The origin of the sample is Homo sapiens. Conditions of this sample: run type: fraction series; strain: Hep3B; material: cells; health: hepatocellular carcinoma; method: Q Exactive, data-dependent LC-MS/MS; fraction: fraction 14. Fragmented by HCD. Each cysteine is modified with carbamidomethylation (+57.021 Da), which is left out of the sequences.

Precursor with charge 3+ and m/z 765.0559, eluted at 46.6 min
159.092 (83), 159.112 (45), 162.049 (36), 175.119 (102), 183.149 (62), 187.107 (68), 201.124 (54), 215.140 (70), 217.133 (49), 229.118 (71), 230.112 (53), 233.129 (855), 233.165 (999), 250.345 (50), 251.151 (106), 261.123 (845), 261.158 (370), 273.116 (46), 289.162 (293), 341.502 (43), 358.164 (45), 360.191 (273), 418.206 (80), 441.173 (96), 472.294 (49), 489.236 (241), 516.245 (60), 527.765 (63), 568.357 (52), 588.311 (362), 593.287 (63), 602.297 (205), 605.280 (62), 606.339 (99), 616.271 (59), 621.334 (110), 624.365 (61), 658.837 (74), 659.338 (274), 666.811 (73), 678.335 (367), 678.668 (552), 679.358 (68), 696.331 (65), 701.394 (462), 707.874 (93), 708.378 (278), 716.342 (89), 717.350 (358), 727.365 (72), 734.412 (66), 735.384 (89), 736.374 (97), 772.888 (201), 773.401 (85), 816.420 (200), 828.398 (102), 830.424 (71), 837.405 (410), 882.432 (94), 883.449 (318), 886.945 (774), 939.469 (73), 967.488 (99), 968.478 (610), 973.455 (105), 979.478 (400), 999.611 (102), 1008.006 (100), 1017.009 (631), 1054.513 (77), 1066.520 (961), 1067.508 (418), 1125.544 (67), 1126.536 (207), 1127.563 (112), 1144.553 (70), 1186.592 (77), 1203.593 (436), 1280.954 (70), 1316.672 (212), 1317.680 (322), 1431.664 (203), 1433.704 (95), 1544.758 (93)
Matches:
  IFPYVELDLHSYDLGIENR (confidence 0.99)
Modifications: none
Elemental formula: C106H157N25O32
Monoisotopic mass: 2292.1426 Da
Precursor error: +1.4 ppm
Share of listed intensity explained: 73%
Bonds covered: 17 of 18
From protein: Isocitrate dehydrogenase [NADP] cytoplasmic (IDH1, O75874)
Position in protein: 31-49
Taxon: Homo sapiens
Measured neutral mass: 2292.146 Da
Stretches of unproven order: G15-I16
Explained peaks: 175.119 -> y1, 201.124 -> VE-CO internal, 229.118 -> VE internal, 233.129 -> PY-CO internal, 233.165 -> a2, 251.151 -> LH internal, 261.123 -> PY internal, 261.158 -> b2, 289.162 -> y2, 358.164 -> ELD internal, 360.191 -> PYV internal, 418.206 -> y3, 489.236 -> PYVE internal, 588.311 -> y5, 593.287 -> y10-H2O++, 602.297 -> y10++, 658.837 -> y11++, 678.335 -> y17+++, 678.668 -> y17+++ isotope, 701.394 -> y6, 716.342 -> y12++, 717.350 -> PYVELD internal, 727.365 -> y18+++, 772.888 -> y13++, 816.420 -> y7, 828.398 -> y14-H2O++, 837.405 -> y14++, 886.945 -> y15++, 968.478 -> y16++, 979.478 -> y8, 1008.006 -> y17-H2O++, 1017.009 -> y17++, 1066.520 -> y9, 1203.593 -> y10, 1316.672 -> y11, 1317.680 -> y11 isotope, 1431.664 -> y12, 1544.758 -> y13